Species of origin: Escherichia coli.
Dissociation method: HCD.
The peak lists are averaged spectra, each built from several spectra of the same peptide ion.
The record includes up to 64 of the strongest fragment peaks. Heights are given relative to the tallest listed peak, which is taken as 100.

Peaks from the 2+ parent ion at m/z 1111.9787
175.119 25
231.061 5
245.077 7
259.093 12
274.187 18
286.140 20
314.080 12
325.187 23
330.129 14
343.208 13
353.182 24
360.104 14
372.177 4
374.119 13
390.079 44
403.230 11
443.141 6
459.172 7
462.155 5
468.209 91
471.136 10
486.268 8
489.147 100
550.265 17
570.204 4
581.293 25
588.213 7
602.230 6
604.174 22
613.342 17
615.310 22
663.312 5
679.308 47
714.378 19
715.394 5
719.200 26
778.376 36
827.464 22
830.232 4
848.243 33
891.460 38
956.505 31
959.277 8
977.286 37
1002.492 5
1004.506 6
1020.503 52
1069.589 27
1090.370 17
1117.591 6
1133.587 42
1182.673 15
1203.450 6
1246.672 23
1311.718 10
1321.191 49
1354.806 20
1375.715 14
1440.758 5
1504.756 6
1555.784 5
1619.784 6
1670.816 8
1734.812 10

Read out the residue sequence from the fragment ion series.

From precursor m/z 1111.9787 and charge 2+, the neutral mass comes to 2221.943 Da.

Reading the y ions from the C-terminus, with water plus a proton (19.018) as the start:
y1 175.119: +156.101 = R
y2 274.187: +99.068 = V
y3 403.230: +129.043 = E
y4 550.265: +147.035 = M(+15.99)
y5 679.308: +129.043 = E
y6 778.376: +99.068 = V
y7 891.460: +113.084 = L/I
y8 1020.503: +129.043 = E
y9 1133.587: +113.084 = L/I
y10 1246.672: +113.085 = L/I
y11 1375.715: +129.043 = E
y12 1504.756: +129.041 = E
y13 1619.784: +115.028 = D
y14 1734.812: +115.028 = D
From: last y ion; to: whole peptide (MH+); difference: 488.14 = an unread stretch

b series from the N-terminal end, starting value H+ (1.007):
b(n) 390.079: +389.072 = an unread stretch
b(n) 489.147: +99.068 = V
b(n) 604.174: +115.027 = D
b(n) 719.200: +115.026 = D
b(n) 848.243: +129.043 = E
b(n) 977.286: +129.043 = E
b(n) 1090.370: +113.084 = L/I
b(n) 1203.450: +113.080 = L/I

What the steps support is [389.072]VDDEELLELVEM[Oxidation]EVR; they leave the rest open. Leu and Ile weigh the same, so both are written L.

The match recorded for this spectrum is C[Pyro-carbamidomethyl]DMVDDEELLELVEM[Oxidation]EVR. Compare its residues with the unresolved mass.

- C[Pyro-carbamidomethyl]DM: calculated 389.072, observed 389.072
The whole peptide comes to 2221.943 Da, against 2221.943 measured.

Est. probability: 99%
Identified fragments: 175.119 -> y1; 231.061 -> internal-DD; 245.077 -> internal-DE; 259.093 -> internal-EE; 274.187 -> y2; 330.129 -> internal-VDD; 360.104 -> internal-DDE; 372.177 -> internal-EEL; 374.119 -> internal-DEE; 390.079 -> b3; 403.230 -> y3; 459.172 -> internal-VDDE; 471.136 -> b4-H2O; 486.268 -> y4-CH4SO; 489.147 -> b4; 550.265 -> y4; 604.174 -> b5; 615.310 -> y5-CH4SO; 679.308 -> y5; 714.378 -> y6-CH4SO; 719.200 -> b6; 778.376 -> y6; 827.464 -> y7-CH4SO; 830.232 -> b7-H2O; 848.243 -> b7; 891.460 -> y7; 956.505 -> y8-CH4SO; 959.277 -> b8-H2O; 977.286 -> b8; 1002.492 -> y8-H2O; 1020.503 -> y8; 1069.589 -> y9-CH4SO; 1090.370 -> b9; 1133.587 -> y9; 1182.673 -> y10-CH4SO; 1203.450 -> b10; 1246.672 -> y10; 1311.718 -> y11-CH4SO; 1375.715 -> y11; 1440.758 -> y12-CH4SO; 1504.756 -> y12; 1555.784 -> y13-CH4SO; 1619.784 -> y13; 1670.816 -> y14-CH4SO; 1734.812 -> y14